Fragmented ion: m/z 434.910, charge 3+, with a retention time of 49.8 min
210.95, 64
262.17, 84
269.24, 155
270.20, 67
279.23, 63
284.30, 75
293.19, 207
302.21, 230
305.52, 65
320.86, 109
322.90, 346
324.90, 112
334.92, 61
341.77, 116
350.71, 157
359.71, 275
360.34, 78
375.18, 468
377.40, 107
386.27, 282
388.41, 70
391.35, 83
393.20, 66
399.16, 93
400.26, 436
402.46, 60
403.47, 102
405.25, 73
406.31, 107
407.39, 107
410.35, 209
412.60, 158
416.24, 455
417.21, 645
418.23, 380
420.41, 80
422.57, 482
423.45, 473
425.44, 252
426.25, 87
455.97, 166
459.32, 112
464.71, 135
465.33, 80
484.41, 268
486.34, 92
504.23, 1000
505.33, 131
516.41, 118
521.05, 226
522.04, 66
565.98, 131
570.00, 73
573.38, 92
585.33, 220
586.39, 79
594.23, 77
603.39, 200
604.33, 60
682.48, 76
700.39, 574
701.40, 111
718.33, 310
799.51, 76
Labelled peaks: 262.17 = y2 | 284.30 = b5-H2O++ | 293.19 = b5++ or y5-H2O++ | 302.21 = y5++ | 341.77 = b6-H2O++ | 350.71 = b6++ or y6-H2O++ | 359.71 = y6++ | 375.18 = y3 | 391.35 = b7-H2O++ | 400.26 = b7++ | 410.35 = y7++ | 464.71 = b8++ | 484.41 = b4 | 504.23 = y4 | 505.33 = y4 isotope | 585.33 = b5 | 586.39 = b5 isotope | 603.39 = y5 | 604.33 = y5 isotope | 700.39 = b6 | 701.40 = b6 isotope | 718.33 = y6 | 799.51 = b7
Suggested sequence: KLELTDVELDK
ID confidence: 99%
Theoretical neutral mass: 1301.7078 Da; Bond coverage: 6 of 10

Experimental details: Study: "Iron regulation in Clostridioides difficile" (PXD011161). Organism: Clostridioides difficile 050-P50-2011. The sample: material: cells (cytoplasmic proteome); genotype: wild type; treatment: low iron; dose: 0.2 µM iron; time: exponential growth phase; medium: Clostridium difficile minimal medium (CDMM). The proteins underwent trypsin digestion. Peptides were fragmented with CID and the spectra were recorded on LTQ Orbitrap Elite. The fragment scans are low resolution (about ±0.5 m/z).